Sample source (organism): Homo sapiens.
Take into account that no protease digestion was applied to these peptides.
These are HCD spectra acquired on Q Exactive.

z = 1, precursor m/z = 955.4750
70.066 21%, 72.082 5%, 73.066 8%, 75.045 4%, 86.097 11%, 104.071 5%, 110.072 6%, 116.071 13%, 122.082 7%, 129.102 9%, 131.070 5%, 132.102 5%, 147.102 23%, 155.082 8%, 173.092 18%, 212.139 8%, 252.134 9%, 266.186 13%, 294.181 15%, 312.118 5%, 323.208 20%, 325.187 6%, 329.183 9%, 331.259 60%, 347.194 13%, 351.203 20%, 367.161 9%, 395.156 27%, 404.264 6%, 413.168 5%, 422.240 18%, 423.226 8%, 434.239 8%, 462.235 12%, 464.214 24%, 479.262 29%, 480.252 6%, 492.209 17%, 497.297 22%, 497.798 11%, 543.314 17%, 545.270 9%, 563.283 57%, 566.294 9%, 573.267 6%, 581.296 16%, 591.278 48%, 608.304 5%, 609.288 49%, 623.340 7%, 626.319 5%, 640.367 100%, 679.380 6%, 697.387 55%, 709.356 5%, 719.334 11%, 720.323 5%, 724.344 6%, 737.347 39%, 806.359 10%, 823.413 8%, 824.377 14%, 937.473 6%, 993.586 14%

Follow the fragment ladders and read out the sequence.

Neutral precursor mass: 954.468 Da, from m/z 955.4750 at charge 1+.

y-ion ladder, read starting at the C-terminus, from H2O plus a proton (19.018):
y1 132.102: +113.084 = L/I
y3 347.194: +215.092 = perhaps N + T, or Q + S (order unknown)
y5 543.314: +196.120 = perhaps P + V (order unknown)
y6 640.367: +97.053 = P
y7 697.387: +57.020 = G
Subtracting the last y ion from MH+: 258.09 = a mass that would fit E + E

Series: b; read from: N-terminus; start: a proton (1.007):
b 413.168: +412.161 = residues left unassigned
b 609.288: +196.120 = perhaps P + V (order unknown)
b 737.347: +128.059 = Q
b 824.377: +87.030 = S
The last b ion falls 113.09 short of MH+ minus water, which corresponds to L/I

Reading, N- to C-terminus: [258.09 Da]GP[196.120 Da]QSL (unresolved stretches are given as masses). I and L are not distinguished.

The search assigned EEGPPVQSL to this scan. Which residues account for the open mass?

EE accounts for the 258.09 gap (calc. 258.085).
PV accounts for the 196.120 gap (calc. 196.121).
The peptide's calculated mass is 954.466 Da.

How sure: 0.99
Annotation: immonium P at 70.066 | immonium V at 72.082 | immonium L/I at 86.097 | y1+ at 132.102 | int(GP) at 155.082 | int(GPP) at 252.134 | int(PPV) at 294.181 | int(PVQ) at 325.187 | y3-H2O+ at 329.183 | y3+ at 347.194 | int(GPPV) at 351.203 | b4-H2O+ at 395.156 | b4+ at 413.168 | int(PPVQ) at 422.240 | b5-H2O+ at 492.209 | y5+ at 543.314 | a6+ at 581.296 | b6-H2O+ at 591.278 | b6+ at 609.288 | y6-NH3+ at 623.340 | y6+ at 640.367 | y7-H2O+ at 679.380 | y7+ at 697.387 | a7+ at 709.356 | b7-H2O+ at 719.334 | b7-NH3+ at 720.323 | b7+ at 737.347 | b8-H2O+ at 806.359 | b8+ at 824.377 | precursor-H2O+ at 937.473